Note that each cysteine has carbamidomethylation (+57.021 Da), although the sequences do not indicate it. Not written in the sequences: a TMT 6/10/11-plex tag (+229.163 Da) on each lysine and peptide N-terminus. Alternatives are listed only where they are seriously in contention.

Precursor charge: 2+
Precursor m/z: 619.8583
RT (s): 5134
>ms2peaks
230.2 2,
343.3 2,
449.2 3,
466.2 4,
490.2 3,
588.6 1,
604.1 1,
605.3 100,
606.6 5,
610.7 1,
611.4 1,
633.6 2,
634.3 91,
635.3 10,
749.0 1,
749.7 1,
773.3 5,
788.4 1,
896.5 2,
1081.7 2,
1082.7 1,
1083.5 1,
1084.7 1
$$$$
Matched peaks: 466.2 is y4, 634.3 is y6 +PA, 343.3 is b1 +I, 490.2 is b2 +F, 605.3 is b3 +D, 773.3 is b5 +PA, 449.2 is y4-NH3, 635.3 is y6 isotope
Suggested sequence: IFDPAPPPR
P(correct): 99%
Modifications: only the fixed ones
Calculated monoisotopic mass: 1237.7022 Da
Explained intensity: 90%
Species: Paratrimastix pyriformis
Precursor neutral mass: 1237.702 Da
Order taken from the database: P4-A5, P6-R9

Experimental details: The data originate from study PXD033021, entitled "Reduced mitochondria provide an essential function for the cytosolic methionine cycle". This one is from Paratrimastix pyriformis. Sample conditions: material: cells; tmt channels: differential centrifugation subcellular fractions (LOPIT). Proteins were subjected to digestion with trypsin. Spectra were recorded on Orbitrap Fusion using CID fragmentation. MS2 resolution: low (0.5 m/z tolerance).